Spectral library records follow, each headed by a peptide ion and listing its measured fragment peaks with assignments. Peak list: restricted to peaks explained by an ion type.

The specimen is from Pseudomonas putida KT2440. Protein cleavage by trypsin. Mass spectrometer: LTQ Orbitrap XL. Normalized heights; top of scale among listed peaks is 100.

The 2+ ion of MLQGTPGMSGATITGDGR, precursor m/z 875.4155
186.087 2 QG internal
217.136 11 a2
232.140 13 y2
242.151 2 LQ internal
245.132 4 b2
269.124 6 QGT-H2O internal
287.135 6 QGT internal
373.190 7 b3
503.267 2 a5
505.234 6 y5
513.250 5 b5-H2O
531.260 5 b5
610.290 15 y13 2+
719.366 1 y7
744.347 3 y16-H2O 2+
847.423 6 y9
934.458 12 y10
1122.517 4 y12
1219.569 100 y13
1320.620 2 y14
1377.643 15 y15
Confidence: confident

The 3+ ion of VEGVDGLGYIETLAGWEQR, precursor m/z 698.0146
159.091 16 imm. W
175.119 13 y1
187.144 7 TL-CO internal
201.123 23 a2
215.138 4 TL internal
229.118 19 b2
303.177 18 y2
432.217 8 y3
618.300 21 y4
675.320 100 y5
746.356 98 y6
859.441 15 y7
890.422 17 b9
960.489 17 y8
1089.541 21 y9
1215.591 4 b12-H2O
Confidence: confident

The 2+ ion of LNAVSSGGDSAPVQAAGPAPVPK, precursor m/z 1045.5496
228.134 34 b2
244.165 40 y2
285.154 2 NAV internal
299.171 84 b3
370.243 11 a4
398.242 3 b4
440.291 10 y4
608.378 10 y6
665.395 27 y7
736.438 15 y8
807.465 10 y9
1131.649 100 y12
1202.692 16 y13
1289.717 21 y14
1461.769 10 y16
1518.794 30 y17
1605.819 28 y18
1692.858 61 y19
Confidence: confident

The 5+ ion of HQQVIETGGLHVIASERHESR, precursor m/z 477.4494
175.119 4 y1
262.152 10 y2
266.125 4 b2
376.172 15 b3-H2O
394.182 21 b3
440.896 8 y11 3+
493.252 100 b4
516.609 16 y14 3+
542.777 22 y9 2+
550.290 26 y15 3+
592.310 18 y10 2+
593.306 4 y16 3+
606.336 17 b5
660.842 16 y11 2+
774.406 4 y14 2+
Confidence: confident

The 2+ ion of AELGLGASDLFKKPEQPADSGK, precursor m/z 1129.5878
291.165 28 y3
574.283 76 y6
927.487 5 b10
928.435 100 y9
972.998 11 y19 2+
984.500 32 b19 2+
1029.539 33 y20 2+
1056.526 39 y10
1120.583 42 precursor-H2O 2+
1121.076 65 precursor-NH3 2+
1184.618 11 y11
1330.727 55 b13
1444.778 11 y13
1646.855 10 y15
1684.892 30 b16
1774.886 12 y17
Confidence: confident